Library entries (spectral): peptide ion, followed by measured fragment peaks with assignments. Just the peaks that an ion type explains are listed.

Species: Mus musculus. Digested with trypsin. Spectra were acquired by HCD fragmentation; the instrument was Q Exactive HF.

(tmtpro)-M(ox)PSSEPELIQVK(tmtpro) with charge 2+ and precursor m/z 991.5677
305.215 <0.39>[cleaved tag] 340.188 <0.26>[PEL internal] 401.169 <0.15>[PSSE internal] 451.322 <1.00>[y1] 452.252 <0.83>[b1] 453.273 <0.10>[PELI internal] 550.391 <0.54>[y2] 572.338 <0.15>[b3-CH4SO] 581.332 <0.12>[PELIQ internal] 659.373 <0.11>[b4-CH4SO]
660.439 <0.10>[y3-H2O] 661.424 <0.19>[y3-NH3] 678.451 <0.56>[y3] 788.416 <0.60>[b5-CH4SO] 791.536 <0.29>[y4] 852.415 <0.30>[b5] 904.621 <0.17>[y5] 959.565 <0.29>[precursor-CH4SO 2+] 960.068 <0.38>[precursor-CH4SO 2+ iso1] 1014.513 <0.27>[b7-CH4SO]
1078.507 <0.13>[b7] 1127.598 <0.23>[b8-CH4SO] 1130.716 <0.46>[y7] 1191.592 <0.08>[b8] 1240.681 <0.17>[b9-CH4SO] 1368.737 <0.11>[b10-CH4SO] 1530.873 <0.14>[y11]
Confidence: very strong, 99%

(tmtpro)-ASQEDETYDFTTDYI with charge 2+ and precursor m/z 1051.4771
120.082 <0.21>[imm F] 136.076 <1.00>[imm Y] 318.131 <0.13>[TTD internal] 376.253 <0.45>[b1] 380.146 <0.13>[TYD internal] 591.345 <0.21>[b3] 720.389 <0.23>[b4] 835.416 <0.80>[b5] 936.463 <0.16>[a6] 964.462 <0.79>[b6]
1047.494 <0.46>[b7-H2O] 1065.506 <0.24>[b7] 1343.600 <0.25>[b9]
Confidence: very strong, 99%

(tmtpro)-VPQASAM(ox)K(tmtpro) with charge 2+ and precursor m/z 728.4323
198.125 <0.01>[PQ-CO internal] 226.119 <0.10>[PQ internal] 297.157 <0.08>[PQA internal] 305.215 <0.33>[cleaved tag] 376.289 <0.55>[a1] 384.189 <0.01>[PQAS internal] 404.284 <1.00>[b1] 451.322 <0.13>[y1] 455.227 <0.02>[PQASA internal] 494.794 <0.03>[y7-CH4SO 2+]
526.793 <0.03>[y7 2+] 534.359 <0.14>[y2-CH4SO] 598.357 <0.04>[y2] 605.397 <0.08>[y3-CH4SO] 629.396 <0.06>[b3] 669.394 <0.04>[y3] 692.430 <0.14>[y4-CH4SO] 696.433 <0.19>[precursor-CH4SO 2+] 700.435 <0.05>[b4] 756.430 <0.05>[y4]
763.467 <0.14>[y5-CH4SO] 787.467 <0.03>[b5] 827.470 <0.05>[y5] 858.505 <0.03>[b6] 891.528 <0.02>[y6-CH4SO] 941.542 <0.03>[b7-CH4SO] 988.580 <0.67>[y7-CH4SO] 1052.578 <0.18>[y7]
Confidence: very strong, 99%

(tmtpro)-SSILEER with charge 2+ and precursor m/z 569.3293
102.056 <0.08>[imm E] 112.088 <0.08>[imm R-NH3] 158.093 <0.16>[y1-NH3] 175.120 <0.86>[y1] 201.125 <0.02>[SI internal] 243.135 <0.05>[LE internal] 286.152 <0.06>[y2-H2O] 287.136 <0.12>[y2-NH3] 304.163 <1.00>[y2] 305.216 <0.04>[cleaved tag]
392.249 <0.11>[b1] 433.207 <0.04>[y3] 451.286 <0.02>[a2] 461.271 <0.02>[b2-H2O] 479.281 <0.24>[b2] 529.265 <0.05>[y4-NH3] 546.291 <0.09>[y4] 560.323 <0.04>[precursor-H2O 2+] 564.371 <0.15>[a3] 574.355 <0.07>[b3-H2O]
592.366 <0.45>[b3] 659.375 <0.06>[y5] 677.456 <0.04>[a4] 705.451 <0.29>[b4] 746.408 <0.06>[y6] 806.502 <0.02>[a5] 834.495 <0.26>[b5]
Confidence: very strong, 99%